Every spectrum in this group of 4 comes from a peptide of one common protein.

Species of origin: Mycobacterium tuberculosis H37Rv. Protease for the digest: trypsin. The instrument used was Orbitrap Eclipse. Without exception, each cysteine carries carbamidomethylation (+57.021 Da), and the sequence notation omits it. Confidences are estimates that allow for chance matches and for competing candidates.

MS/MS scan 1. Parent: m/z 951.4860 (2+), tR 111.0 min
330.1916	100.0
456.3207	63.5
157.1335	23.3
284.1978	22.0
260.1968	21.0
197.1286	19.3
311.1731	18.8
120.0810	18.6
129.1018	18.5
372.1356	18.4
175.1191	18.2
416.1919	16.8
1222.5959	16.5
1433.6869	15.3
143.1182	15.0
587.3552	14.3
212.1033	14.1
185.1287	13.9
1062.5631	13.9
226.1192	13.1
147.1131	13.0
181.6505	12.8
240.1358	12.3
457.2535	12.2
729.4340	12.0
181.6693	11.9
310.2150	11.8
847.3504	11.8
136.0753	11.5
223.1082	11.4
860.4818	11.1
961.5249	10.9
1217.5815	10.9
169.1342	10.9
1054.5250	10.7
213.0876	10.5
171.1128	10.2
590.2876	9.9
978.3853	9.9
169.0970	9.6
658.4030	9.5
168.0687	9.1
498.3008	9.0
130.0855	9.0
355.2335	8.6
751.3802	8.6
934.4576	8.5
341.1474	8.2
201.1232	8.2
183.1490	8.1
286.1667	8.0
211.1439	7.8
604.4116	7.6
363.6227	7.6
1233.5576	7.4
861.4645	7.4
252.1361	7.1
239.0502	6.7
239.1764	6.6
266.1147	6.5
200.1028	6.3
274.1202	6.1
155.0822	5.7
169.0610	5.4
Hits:
* GIIANPNCTTMAAMPVLK | 99%
Matched peaks:
- 147.11: y1 +K
- 260.20: y2 +L
- 456.32: y4 +PV
- 587.36: y5 +M
- 658.40: y6 +A
- 729.43: y7 +A
- 860.48: y8 +M
- 961.52: y9 +T
- 1062.56: y10 +T
- 1222.60: y11 +C
- 1433.69: y13 +PN
- 171.11: b2 +GI
- 284.20: b3 +I
- 355.23: b4 +A
- 129.10: y1-H2O
- 130.09: y1-NH3
- 143.12: a2
- 274.12: int. MAA
- 310.22: int. PVL
- 372.14: int. PNC

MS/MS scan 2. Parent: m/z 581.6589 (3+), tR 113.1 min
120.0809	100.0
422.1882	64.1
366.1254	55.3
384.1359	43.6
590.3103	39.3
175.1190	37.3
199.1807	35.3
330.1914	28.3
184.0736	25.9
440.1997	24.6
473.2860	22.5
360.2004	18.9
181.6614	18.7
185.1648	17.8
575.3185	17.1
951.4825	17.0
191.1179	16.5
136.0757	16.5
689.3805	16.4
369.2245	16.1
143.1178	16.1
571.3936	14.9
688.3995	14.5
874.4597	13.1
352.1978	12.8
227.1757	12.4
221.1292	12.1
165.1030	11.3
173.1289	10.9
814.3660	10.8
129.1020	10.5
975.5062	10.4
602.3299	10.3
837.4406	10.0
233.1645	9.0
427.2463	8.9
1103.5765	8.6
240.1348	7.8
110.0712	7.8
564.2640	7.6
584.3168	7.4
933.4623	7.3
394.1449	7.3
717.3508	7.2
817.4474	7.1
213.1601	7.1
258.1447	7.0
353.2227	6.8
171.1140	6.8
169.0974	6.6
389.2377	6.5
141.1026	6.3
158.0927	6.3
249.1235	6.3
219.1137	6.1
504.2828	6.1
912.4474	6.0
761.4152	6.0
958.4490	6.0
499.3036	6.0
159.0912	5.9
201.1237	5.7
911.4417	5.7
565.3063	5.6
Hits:
* GLSIGIVGATGQVGQVMR | 99%
Matched peaks:
- 175.12: y1 +R
- 590.31: y5
- 689.38: y6 +V
- 817.45: y7 +Q
- 874.46: y8 +G
- 975.51: y9 +T
- 1103.58: y11 +GA
- 171.11: b2 +GL
- 258.14: b3 +S
- 158.09: y1-NH3
- 240.13: b3-H2O
- 353.22: b4-H2O
- 143.12: a2

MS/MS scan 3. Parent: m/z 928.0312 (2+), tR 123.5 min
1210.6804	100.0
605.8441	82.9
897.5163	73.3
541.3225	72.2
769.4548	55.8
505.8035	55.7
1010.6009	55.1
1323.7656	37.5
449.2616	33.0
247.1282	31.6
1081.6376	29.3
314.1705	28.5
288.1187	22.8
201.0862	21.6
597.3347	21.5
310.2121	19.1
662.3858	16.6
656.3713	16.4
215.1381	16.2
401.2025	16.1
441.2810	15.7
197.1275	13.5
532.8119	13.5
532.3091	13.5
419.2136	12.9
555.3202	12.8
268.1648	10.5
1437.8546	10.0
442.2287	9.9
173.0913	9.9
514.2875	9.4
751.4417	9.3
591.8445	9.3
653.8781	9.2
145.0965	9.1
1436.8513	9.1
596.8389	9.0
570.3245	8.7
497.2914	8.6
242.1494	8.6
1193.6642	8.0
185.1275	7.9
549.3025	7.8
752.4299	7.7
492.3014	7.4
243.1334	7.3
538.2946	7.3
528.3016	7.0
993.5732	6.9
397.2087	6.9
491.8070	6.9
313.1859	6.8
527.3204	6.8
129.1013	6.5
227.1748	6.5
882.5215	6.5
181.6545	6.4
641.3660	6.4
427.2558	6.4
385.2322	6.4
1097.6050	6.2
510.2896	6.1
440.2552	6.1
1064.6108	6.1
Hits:
* KGAALNTIQIAELLTADL | 99%
Matched peaks:
- 247.13: y2 +DL
- 419.21: y4 +TA
- 441.28: b5
- 555.32: b6 +N
- 656.37: b7 +T
- 769.45: b8 +I
- 897.52: b9 +Q
- 449.26: b9^2
- 1010.60: b10 +I
- 505.80: b10^2
- 1081.64: b11 +A
- 541.32: b11^2
- 1210.68: b12 +E
- 605.84: b12^2
- 1323.77: b13 +L
- 662.39: b13^2
- 1436.85: b14 +L
- 401.20: y4-H2O
- 514.29: y5-H2O
- 538.29: b6-NH3
- 751.44: b8-H2O
- 752.43: b8-NH3
- 440.26: b9-H2O^2
- 993.57: b10-NH3
- 497.29: b10-NH3^2
- 1064.61: b11-NH3
- 532.81: b11-NH3^2
- 1193.66: b12-NH3
- 596.84: b12-H2O^2
- 597.33: b12-NH3^2
- 653.88: b13-NH3^2
- 145.10: int. TA-CO
- 173.09: int. TA
- 185.13: int. AL
- 197.13: int. TI-H2O
- 201.09: int. AE
- 215.14: int. TI
- 227.17: int. LL
- 242.15: int. IQ
- 243.13: int. EL
- 288.12: int. TAD
- 313.19: int. QIA
- 314.17: int. IAE
- 427.26: int. IAEL
- 442.23: int. QIAE
- 1437.85: b14 13C

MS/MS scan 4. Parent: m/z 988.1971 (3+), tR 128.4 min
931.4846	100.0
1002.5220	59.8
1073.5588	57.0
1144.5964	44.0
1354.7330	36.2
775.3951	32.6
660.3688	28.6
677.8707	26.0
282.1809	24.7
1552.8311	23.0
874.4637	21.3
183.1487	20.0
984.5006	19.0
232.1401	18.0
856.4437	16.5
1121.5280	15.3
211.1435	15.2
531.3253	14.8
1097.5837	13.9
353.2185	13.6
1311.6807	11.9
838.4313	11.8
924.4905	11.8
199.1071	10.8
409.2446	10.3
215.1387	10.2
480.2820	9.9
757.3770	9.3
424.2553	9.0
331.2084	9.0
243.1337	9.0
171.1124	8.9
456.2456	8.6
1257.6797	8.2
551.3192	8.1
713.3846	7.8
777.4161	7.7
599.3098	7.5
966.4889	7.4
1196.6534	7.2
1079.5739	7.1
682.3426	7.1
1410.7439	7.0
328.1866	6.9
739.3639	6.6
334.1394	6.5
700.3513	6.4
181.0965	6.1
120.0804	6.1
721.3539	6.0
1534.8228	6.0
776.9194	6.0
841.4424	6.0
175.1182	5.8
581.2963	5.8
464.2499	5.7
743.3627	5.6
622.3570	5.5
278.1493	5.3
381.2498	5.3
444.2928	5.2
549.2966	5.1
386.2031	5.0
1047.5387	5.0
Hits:
* ELLDGATGVQLVDVPTPLAAAGVDESLVGR | 99%
Matched peaks:
- 175.12: y1 +R
- 232.14: y2 +G
- 331.21: y3 +V
- 444.29: y4 +L
- 531.33: y5 +S
- 660.37: y6 +E
- 775.40: y7 +D
- 874.46: y8 +V
- 931.48: y9 +G
- 1002.52: y10 +A
- 1073.56: y11 +A
- 1144.60: y12 +A
- 1257.68: y13 +L
- 1354.73: y14 +P
- 677.87: y14^2
- 1552.83: y16 +PT
- 776.92: y16^2
- 243.13: b2 +EL
- 599.31: b6
- 700.35: b7 +T
- 757.38: b8 +G
- 856.44: b9 +V
- 984.50: b10 +Q
- 1097.58: b11 +L
- 1196.65: b12 +V
- 1311.68: b13 +D
- 1410.74: b14 +V
- 1534.82: y16-H2O
- 924.49: y19-H2O^2
- 581.30: b6-H2O
- 682.34: b7-H2O
- 739.36: b8-H2O
- 838.43: b9-H2O
- 966.49: b10-H2O
- 1079.57: b11-H2O
- 215.14: a2
- 171.11: int. PT-CO
- 181.10: int. PT-H2O
- 183.15: int. PL-CO
- 199.11: int. PT
- 211.14: int. PL
- 282.18: int. PLA
- 328.19: int. LVD
- 353.22: int. PLAA
- 386.20: int. TGVQ
- 409.24: int. PTPL
- 424.26: int. PLAAA
- 456.25: int. QLVD
- 480.28: int. PTPLA
- 551.32: int. PTPLAA
- 777.42: y16^2 13C

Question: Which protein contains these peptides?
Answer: Aspartate-semialdehyde dehydrogenase (asd, P9WNX5).

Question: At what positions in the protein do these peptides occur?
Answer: GLSIGIVGATGQVGQVMR (2-19), GIIANPNCTTMAAMPVLK (123-140), ELLDGATGVQLVDVPTPLAAAGVDESLVGR (275-304), KGAALNTIQIAELLTADL (328-345).

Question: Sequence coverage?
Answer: Of the 345 residues in the protein, the peptides cover 84, or 24%.